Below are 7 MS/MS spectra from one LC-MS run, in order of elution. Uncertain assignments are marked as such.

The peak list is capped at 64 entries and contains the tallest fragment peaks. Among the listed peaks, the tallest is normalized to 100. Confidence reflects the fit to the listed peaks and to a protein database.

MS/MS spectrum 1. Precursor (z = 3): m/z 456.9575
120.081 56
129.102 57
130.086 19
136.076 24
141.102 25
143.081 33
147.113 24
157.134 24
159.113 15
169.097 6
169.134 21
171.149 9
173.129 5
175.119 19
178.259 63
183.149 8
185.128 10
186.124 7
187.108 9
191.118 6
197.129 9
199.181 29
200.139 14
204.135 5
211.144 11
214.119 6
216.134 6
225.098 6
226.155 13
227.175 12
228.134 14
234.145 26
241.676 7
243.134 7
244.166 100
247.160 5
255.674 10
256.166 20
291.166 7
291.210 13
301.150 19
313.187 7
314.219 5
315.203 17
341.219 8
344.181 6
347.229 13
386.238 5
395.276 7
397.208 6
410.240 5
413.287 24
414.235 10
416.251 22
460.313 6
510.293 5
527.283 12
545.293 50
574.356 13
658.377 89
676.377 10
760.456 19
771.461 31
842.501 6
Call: K[Carbamidomethyl]KVPVSVNLLSK (confidence 0.70)
Ion assignments: y1-H2O at 129.102, y1-NH3 at 130.086, y1 at 147.113, y2-H2O at 216.134, y2 at 234.145, b4-NH3^2+ at 247.160, b4^2+ at 255.674, b2 at 314.219, y3 at 347.229, b3-H2O at 395.276, b3 at 413.287, y4 at 460.313, y5 at 574.356, y7 at 760.456, y8-NH3 at 842.501

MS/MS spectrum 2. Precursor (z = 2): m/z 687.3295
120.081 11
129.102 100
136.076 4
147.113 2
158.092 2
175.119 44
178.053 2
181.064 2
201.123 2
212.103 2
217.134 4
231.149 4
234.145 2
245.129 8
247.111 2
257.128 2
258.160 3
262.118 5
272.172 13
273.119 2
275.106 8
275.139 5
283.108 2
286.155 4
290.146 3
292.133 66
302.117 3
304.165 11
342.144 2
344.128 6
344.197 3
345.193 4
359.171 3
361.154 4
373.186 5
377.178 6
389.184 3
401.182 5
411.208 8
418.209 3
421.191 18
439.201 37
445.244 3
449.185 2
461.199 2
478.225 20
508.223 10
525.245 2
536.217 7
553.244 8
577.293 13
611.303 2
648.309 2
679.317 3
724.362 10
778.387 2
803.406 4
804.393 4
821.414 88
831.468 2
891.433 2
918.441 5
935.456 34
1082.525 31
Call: M[Dioxidation]KFNPFVTSDR (confidence 0.80)
Ion assignments: immonium F at 120.081, y1-NH3 at 158.092, y1 at 175.119, internal VT at 201.123, internal NP at 212.103, internal PF-CO at 217.134, internal PF at 245.129, internal FN at 262.118, y2-NH3 at 273.119, b2-NH3 at 275.106, y2 at 290.146, b2 at 292.133, internal PFV at 344.197, y3-H2O at 359.171, y3 at 377.178, y7^2+ at 411.208, b3-H2O at 421.191, b3 at 439.201, internal PFVT at 445.244, y4-NH3 at 461.199, y4 at 478.225, a4 at 525.245, b4-NH3 at 536.217, b4 at 553.244, y5 at 577.293, y6 at 724.362, y7-H2O at 803.406, y7-NH3 at 804.393, y7 at 821.414, y8 at 935.456, y9 at 1082.525

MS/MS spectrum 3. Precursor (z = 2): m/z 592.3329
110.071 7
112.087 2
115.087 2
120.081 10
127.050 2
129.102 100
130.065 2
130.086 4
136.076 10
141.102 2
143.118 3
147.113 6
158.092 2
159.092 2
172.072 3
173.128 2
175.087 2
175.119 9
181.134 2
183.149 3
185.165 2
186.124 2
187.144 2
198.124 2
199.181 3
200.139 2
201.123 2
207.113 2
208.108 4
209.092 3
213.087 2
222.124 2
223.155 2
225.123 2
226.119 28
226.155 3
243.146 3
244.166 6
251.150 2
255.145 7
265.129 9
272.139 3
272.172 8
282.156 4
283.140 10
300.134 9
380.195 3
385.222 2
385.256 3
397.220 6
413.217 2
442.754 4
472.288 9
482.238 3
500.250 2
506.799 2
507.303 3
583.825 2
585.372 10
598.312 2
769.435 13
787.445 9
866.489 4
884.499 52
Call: GNKPW[Oxidation]ISLPR (confidence 0.75)
Ion assignments: immonium R-NH3 at 112.087, y1-NH3 at 158.092, immonium W at 159.092, b2 at 172.072, y1 at 175.119, y2-NH3 at 255.145, y2 at 272.172, b3-H2O at 282.156, b3-NH3 at 283.140, b4-NH3 at 380.195, y6-H2O^2+ at 385.222, y3 at 385.256, b4 at 397.220, internal PW[Oxidation]I at 413.217, y7^2+ at 442.754, y4 at 472.288, internal PW[Oxidation]IS at 500.250, y8^2+ at 506.799, parent-NH3^2+ at 583.825, y5 at 585.372, y6-H2O at 769.435, y6 at 787.445, y7-H2O at 866.489, y7 at 884.499

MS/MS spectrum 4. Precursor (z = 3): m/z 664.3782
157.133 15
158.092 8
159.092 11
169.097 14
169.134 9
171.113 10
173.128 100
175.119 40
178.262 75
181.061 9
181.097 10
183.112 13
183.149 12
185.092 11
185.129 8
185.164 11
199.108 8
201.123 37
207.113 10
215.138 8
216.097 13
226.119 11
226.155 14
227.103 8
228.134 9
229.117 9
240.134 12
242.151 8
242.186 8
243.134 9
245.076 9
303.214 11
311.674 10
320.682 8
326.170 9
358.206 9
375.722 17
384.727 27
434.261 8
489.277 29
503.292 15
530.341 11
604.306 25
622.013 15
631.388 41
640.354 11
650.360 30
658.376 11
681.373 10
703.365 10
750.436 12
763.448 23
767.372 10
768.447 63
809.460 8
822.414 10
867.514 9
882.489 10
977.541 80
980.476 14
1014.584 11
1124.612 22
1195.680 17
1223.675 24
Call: APIRPDIVN[Deamidated]FVHTNLRK (confidence 0.98)
Calculated mass: 1990.1112 Da | Residues the ladder does not order: A1-P2, I3-D6, V8-N9, N14-L15, R16-K17
Ion assignments: b2 at 169.097, y2 at 303.214, internal PDI at 326.170, y6-H2O^2+ at 375.722, y6^2+ at 384.727, y7^2+ at 434.261, b9^2+ at 489.277, y4 at 530.341, y5 at 631.388, b6 at 650.360, parent-H2O^3+ at 658.376, y6-H2O at 750.436, b7 at 763.448, y6 at 768.447, y7 at 867.514, b9 at 977.541, y8 at 1014.584, b10 at 1124.612, a11 at 1195.680, b11 at 1223.675

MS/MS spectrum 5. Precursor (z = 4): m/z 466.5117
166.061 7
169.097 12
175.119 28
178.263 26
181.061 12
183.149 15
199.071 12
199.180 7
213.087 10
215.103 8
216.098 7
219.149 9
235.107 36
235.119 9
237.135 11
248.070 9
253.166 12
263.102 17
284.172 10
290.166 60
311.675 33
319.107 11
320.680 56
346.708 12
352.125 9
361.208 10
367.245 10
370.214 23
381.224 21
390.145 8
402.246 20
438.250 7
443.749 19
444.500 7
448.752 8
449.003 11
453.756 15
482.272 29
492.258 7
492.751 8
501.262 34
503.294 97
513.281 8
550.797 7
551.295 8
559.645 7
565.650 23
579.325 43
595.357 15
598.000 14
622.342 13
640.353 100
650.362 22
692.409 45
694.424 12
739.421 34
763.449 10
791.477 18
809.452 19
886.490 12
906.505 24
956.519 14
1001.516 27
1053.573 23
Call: APIRPDIVN[Deamidated]FVHTNLR (confidence 0.99)
Calculated mass: 1862.0163 Da | Residues the ladder does not order: I3-D6, N14-L15
Ion assignments: b2 at 169.097, y1 at 175.119, internal PD at 213.087, internal VN[Deamidated] at 215.103, internal TN at 216.098, internal N[Deamidated]F-CO at 235.107, internal VH at 237.135, internal N[Deamidated]F at 263.102, y5-H2O^2+ at 311.675, y5^2+ at 320.680, y6-H2O^2+ at 361.208, internal PIR at 367.245, y6^2+ at 370.214, y3 at 402.246, y7^2+ at 443.749, y15^4+ at 448.752, y15^4+ 13C at 449.003, internal IRPD at 482.272, y8-H2O^2+ at 492.258, y8-NH3^2+ at 492.751, y8^2+ at 501.262, y4 at 503.294, y9^2+ at 550.797, y9^2+ 13C at 551.295, y14^3+ at 565.650, internal PIRPD at 579.325, y15^3+ at 598.000, y5-H2O at 622.342, y5 at 640.353, b6 at 650.362, internal PIRPDI at 692.409, y6 at 739.421, b7 at 763.449, y7 at 886.490, y8 at 1001.516

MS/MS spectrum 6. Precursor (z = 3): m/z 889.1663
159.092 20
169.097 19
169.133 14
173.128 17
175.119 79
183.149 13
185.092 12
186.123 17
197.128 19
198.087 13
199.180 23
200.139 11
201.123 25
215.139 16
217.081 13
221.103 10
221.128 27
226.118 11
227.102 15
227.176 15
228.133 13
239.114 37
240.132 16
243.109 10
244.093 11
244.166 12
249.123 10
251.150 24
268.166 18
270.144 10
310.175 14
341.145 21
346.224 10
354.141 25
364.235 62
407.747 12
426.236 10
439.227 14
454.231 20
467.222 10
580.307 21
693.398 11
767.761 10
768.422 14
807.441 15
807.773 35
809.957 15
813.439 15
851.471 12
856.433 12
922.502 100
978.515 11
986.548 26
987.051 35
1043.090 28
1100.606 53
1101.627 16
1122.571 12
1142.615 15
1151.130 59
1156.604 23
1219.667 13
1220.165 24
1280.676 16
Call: IIHTDIKPENILLSVNEQYIRR via the M+1 peak (confidence 0.90)
Calculated mass: 2663.4759 Da | Residues the ladder does not order: P8-V15, N16-R21
Ion assignments: y1 at 175.119, a2 at 199.180, b2 at 227.176, internal PEN at 341.145, b3-H2O at 346.224, internal HTD at 354.141, b3 at 364.235, internal PENI at 454.231, internal IHTD at 467.222, b5 at 580.307, b6 at 693.398, y19^3+ at 767.761, y20^3+ at 813.439, y15^2+ at 922.502, y7 at 978.515, y16^2+ at 986.548, y16^2+ 13C at 987.051, y17^2+ at 1043.090, y18^2+ at 1100.606, y19-NH3^2+ at 1142.615, y19^2+ at 1151.130, y20^2+ at 1219.667, y20^2+ 13C at 1220.165

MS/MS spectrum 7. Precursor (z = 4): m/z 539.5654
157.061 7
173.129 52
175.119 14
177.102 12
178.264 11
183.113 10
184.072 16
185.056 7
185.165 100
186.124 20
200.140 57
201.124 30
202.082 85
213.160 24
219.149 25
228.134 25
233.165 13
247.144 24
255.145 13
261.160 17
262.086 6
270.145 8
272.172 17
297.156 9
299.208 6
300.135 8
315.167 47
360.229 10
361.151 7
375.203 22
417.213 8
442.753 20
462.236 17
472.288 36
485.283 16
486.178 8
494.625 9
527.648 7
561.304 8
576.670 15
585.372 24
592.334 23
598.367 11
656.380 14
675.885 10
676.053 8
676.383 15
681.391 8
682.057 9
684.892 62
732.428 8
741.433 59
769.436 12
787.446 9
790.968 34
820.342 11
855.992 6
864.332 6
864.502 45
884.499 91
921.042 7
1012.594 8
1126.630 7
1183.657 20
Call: LSNIFVIGKGNKPW[Oxidation]ISLPR (confidence 0.90)
Calculated mass: 2154.2313 Da | Residues the ladder does not order: I7-G8, S16-L17
Ion assignments: a2 at 173.129, y1 at 175.119, b2-H2O at 183.113, internal SN-H2O at 184.072, internal VI-CO at 185.165, internal GK at 186.124, b2 at 201.124, internal SN at 202.082, internal VI at 213.160, internal FV-CO at 219.149, y4-NH3^2+ at 228.134, internal IF-CO at 233.165, internal FV at 247.144, y2-NH3 at 255.145, internal IF at 261.160, y2 at 272.172, b3-H2O at 297.156, internal IGK at 299.208, internal PW[Oxidation] at 300.135, b3 at 315.167, internal IFV at 360.229, internal NIF at 375.203, y7^2+ at 442.753, internal SNIF at 462.236, y4 at 472.288, y13^3+ at 494.625, y14^3+ at 527.648, y15^3+ at 576.670, y5 at 585.372, y10^2+ at 592.334, y11^2+ at 656.380, y18^3+ at 681.391, y13-H2O^2+ at 732.428, y13^2+ at 741.433, y6-H2O at 769.436, y6 at 787.446, y14^2+ at 790.968, y15-NH3^2+ at 855.992, y15^2+ at 864.502, y7 at 884.499, y16^2+ at 921.042, y8 at 1012.594, y9 at 1126.630, y10 at 1183.657

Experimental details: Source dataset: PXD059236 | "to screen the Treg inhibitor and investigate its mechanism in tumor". Source organism: Homo sapiens. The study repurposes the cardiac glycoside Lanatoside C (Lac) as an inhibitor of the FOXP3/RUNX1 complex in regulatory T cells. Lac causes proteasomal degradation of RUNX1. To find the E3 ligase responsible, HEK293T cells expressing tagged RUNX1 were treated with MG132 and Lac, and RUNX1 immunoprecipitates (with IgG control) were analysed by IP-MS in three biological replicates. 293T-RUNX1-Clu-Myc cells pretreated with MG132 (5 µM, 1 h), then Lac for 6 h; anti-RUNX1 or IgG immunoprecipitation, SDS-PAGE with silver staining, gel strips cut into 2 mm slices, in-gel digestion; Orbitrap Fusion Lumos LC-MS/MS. Sample details: strain: HEK293T expressing RUNX1-Clu-Myc; genotype: overexpression of RUNX1-Clu-Myc; treatment: MG132 then Lanatoside C; dose: MG132 5 µM; time: MG132 1 h, then Lanatoside C 6 h. The protease here was trypsin. Mass spectrometer: Orbitrap Fusion Lumos. Fragmentation method: HCD.